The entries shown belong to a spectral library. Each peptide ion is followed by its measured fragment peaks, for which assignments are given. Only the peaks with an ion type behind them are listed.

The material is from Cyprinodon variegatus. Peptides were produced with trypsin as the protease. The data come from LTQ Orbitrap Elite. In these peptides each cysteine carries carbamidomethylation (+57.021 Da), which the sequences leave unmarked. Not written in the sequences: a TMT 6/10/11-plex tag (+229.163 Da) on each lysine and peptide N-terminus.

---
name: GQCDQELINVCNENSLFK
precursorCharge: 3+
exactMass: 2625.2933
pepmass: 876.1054
peak_mz: [947.4062, 1060.4923, 690.3080, 523.3442, 376.2752, 919.4113, 230.1695, 415.2508, 1173.5671, 575.2848, 790.3719, 636.4254, 723.4574, 1032.4973, 818.3668]
height: [100, 56, 50, 44, 30, 26, 24, 18, 16, 15, 15, 14, 13, 13, 13]
label: ["b6", "b7", "b4", "y2", "y1", "a6", "whole tag", "b2", "b8", "b3", "a5", "y3", "y4", "a7", "b5"]
Confidence: confident

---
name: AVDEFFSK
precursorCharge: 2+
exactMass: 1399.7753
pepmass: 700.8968
peak_mz: [230.1704, 301.2073, 515.3029, 644.3455, 1400.7817, 273.2125, 463.3082, 610.3767, 791.4131, 376.2756, 910.4870, 763.4182, 616.3518, 372.2808, 886.4839, 400.2760, 120.0808, 757.4419, 1001.5108, 392.1447, 938.4752]
height: [100, 46, 42, 39, 28, 24, 21, 20, 18, 18, 15, 13, 10, 10, 10, 9, 9, 8, 6, 5, 4]
label: ["whole tag", "b1", "b3", "b4", "precursor", "a1", "y2", "y3", "b5", "y1", "a6", "a5", "a4", "a2", "y5", "b2", "immonium F", "y4", "y6", "internal DEF", "b6"]
Confidence: confident

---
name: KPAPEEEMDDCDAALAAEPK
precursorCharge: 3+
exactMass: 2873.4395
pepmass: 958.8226
peak_mz: [473.3286, 1875.8491, 1239.6892, 1600.7833, 230.1703, 587.4276, 755.5176, 1485.7532, 1110.6554, 744.4442, 981.6107, 727.5207, 673.4084, 1211.6949, 559.4330, 1946.8925, 1082.6592, 1857.8370, 857.5296, 376.2755, 938.4285, 602.3705, 1370.7386, 584.3615, 485.1881, 276.0646, 185.1283, 928.5717, 256.1655]
height: [100, 75, 57, 43, 42, 38, 35, 33, 28, 26, 25, 22, 21, 20, 19, 18, 15, 14, 14, 14, 13, 11, 10, 8, 5, 5, 5, 5, 5]
label: ["y2", "b12", "b7", "b10", "whole tag", "b1", "b3", "b9", "b6", "y5", "b5", "a3", "y4", "a7", "a1", "b13", "a6", "b12-H2O", "y6", "y1", "b12^2+", "y3", "b8", "y3-H2O", "internal PEEE", "internal DC", "internal AL", "y7", "internal AAL"]
Confidence: confident

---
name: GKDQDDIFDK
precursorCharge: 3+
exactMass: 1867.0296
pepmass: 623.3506
peak_mz: [1117.5822, 230.1703, 376.2756, 759.4741, 1002.5602, 638.3708, 1492.7634, 491.3041, 1230.6746, 733.4420, 751.4543, 120.0806, 866.4786, 287.1917]
height: [100, 91, 53, 46, 32, 22, 19, 14, 11, 10, 10, 9, 8, 7]
label: ["b6", "whole tag", "y1", "b3", "b5", "y3", "b9", "y2", "b7", "y4-H2O", "y4", "immonium F", "y5", "b1"]
Confidence: confident

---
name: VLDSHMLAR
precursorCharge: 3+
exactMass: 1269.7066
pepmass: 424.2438
peak_mz: [110.0712, 557.3497, 490.2805, 329.2387, 230.1704, 175.1189, 359.2403, 644.3812, 627.3374, 301.2439, 229.1296, 217.1368, 442.3229, 225.0982, 616.3860, 753.4432, 158.0923, 246.1562, 714.3723, 245.1319, 197.1033, 626.3719, 781.4414, 342.2135, 473.2534, 185.1284, 104.0530, 269.1067]
height: [100, 80, 62, 33, 32, 30, 30, 29, 21, 17, 17, 16, 15, 12, 11, 11, 10, 9, 9, 8, 7, 7, 6, 5, 4, 4, 4, 4]
label: ["immonium H", "b3", "y4", "b1", "whole tag", "y1", "y3", "b4", "y5", "a1", "y2-NH3", "internal ML-CO", "b2", "internal SH", "a4", "a5", "y1-NH3", "y2", "y6", "internal ML", "internal SH-CO", "b4-H2O", "b5", "y3-NH3", "y4-NH3", "internal LA", "immonium M", "internal HM"]
Confidence: confident